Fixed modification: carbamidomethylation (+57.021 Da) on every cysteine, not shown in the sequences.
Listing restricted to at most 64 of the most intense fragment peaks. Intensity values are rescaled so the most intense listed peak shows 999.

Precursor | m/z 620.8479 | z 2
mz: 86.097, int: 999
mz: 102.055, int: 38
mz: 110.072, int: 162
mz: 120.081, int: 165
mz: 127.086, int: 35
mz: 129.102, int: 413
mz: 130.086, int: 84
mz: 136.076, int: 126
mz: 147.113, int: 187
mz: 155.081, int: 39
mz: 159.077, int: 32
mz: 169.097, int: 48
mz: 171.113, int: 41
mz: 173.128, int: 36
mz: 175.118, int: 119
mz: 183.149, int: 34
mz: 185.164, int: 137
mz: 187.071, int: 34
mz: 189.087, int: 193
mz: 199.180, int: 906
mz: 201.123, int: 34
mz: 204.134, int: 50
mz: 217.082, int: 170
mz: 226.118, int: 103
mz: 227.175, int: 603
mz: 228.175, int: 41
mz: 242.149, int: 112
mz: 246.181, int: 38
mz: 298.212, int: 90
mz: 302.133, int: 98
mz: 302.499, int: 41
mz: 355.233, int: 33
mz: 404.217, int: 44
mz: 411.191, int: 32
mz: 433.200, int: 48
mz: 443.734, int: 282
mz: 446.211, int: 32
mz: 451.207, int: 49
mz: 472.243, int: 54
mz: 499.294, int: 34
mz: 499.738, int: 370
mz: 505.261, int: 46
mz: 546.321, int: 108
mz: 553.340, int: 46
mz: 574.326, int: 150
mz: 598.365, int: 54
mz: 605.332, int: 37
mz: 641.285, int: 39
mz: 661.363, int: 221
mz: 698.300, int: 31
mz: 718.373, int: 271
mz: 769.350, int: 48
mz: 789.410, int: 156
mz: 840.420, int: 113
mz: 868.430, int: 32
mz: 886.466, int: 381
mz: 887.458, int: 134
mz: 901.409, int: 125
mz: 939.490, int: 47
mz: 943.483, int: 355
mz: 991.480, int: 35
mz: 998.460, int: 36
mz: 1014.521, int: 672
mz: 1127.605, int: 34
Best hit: ILAGPAGDSNVVK
Assignment confidence: almost certain, 99%
Mass error: -0.8 ppm; Backbone bonds with an ion: 9 of 12; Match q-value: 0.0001; Protein: von Willebrand factor (VWF, P04275); Location: 1838-1850; Protein's organism: Homo sapiens; Precursor neutral mass: 1239.681 Da
Matched peaks: 86.097 [immonium L/I]; 199.180 [a2]; 1014.521 [y11]; 227.175 [b2]; 129.102 [y1-H2O]; 886.466 [y9]; 943.483 [y10]; 443.734 [y9²⁺]; 718.373 [y7]; 147.113 [y1]; 789.410 [y8]; 242.149 [LAG internal]; 546.321 [y5]; 226.118 [AGP internal]; 298.212 [b3]; 130.086 [y1-NH3]; 472.243 [y10²⁺]; 169.097 [PA internal]; 155.081 [GP internal]; 246.181 [y2]; 127.086 [GP-CO internal]; 1127.605 [y12]; 355.233 [b4]

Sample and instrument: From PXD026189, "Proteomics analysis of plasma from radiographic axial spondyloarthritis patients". Origin (species): Homo sapiens. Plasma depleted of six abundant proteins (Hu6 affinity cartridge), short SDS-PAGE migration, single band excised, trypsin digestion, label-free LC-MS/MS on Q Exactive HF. The sample: material: depleted plasma; treatment: adalimumab; clinical group: axial spondyloarthritis, responder. Proteins were proteolysed with trypsin. Which instrument? Q Exactive HF.